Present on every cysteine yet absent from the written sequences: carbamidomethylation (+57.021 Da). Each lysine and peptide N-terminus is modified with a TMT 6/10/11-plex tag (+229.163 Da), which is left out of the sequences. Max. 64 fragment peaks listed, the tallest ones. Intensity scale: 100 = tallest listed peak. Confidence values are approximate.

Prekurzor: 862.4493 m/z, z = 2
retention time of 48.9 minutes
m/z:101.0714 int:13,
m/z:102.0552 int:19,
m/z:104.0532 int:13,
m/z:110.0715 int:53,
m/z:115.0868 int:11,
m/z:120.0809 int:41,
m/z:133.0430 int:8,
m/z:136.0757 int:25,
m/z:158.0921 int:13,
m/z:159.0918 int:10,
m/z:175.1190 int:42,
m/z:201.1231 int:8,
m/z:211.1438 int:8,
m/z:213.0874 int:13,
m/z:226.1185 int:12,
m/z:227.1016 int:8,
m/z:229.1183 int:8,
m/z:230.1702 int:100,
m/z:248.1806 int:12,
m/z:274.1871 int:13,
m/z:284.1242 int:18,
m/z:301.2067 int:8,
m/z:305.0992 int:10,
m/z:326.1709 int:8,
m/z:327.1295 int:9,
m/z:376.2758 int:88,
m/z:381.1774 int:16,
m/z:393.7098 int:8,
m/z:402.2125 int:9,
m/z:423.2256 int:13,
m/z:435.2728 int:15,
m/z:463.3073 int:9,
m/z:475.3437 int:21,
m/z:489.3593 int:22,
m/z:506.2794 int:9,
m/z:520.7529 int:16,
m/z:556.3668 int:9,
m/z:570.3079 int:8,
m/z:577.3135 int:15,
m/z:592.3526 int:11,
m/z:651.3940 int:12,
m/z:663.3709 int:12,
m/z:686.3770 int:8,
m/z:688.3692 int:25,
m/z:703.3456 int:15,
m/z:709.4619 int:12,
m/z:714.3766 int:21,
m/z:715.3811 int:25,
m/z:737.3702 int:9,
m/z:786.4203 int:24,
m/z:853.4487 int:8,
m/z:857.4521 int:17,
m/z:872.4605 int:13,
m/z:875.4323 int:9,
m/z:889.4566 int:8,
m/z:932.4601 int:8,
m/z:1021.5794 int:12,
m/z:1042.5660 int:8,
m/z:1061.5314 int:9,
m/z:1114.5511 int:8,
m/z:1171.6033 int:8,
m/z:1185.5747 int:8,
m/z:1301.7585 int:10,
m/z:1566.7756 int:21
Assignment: GTFQWTIEEEVR
Estimated probability: 0.90
Modified residues: only the fixed ones
Calculated mass: 1722.8780 Da
Precursor error: +3.5 ppm
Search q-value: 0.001
Measured neutral mass: 1722.884 Da
Residues whose order the peaks leave open: G1-Q4, T6-E10
Annotated peaks: 101.0714 (imm Q); 102.0552 (imm E); 120.0809 (imm F); 158.0921 (y(1)-NH3); 159.0918 (imm W); 175.1190 (y(1)); 230.1702 (whole tag); 274.1871 (y(2)); 663.3709 (b(4)); 853.4487 (p-H2O 2+); 857.4521 (y(7)-H2O); 875.4323 (y(7)); 1061.5314 (y(8))

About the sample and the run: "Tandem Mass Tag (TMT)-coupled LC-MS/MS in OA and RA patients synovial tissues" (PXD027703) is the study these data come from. This one is from Homo sapiens. Sample conditions: run type: fraction series; material: synovial tissue; mixed groups: rheumatoid arthritis pools and osteoarthritis pools; extract: high pH reversed-phase peptide fraction. The proteins were cleaved with trypsin. Tandem mass spectra were obtained on Q Exactive by means of HCD fragmentation.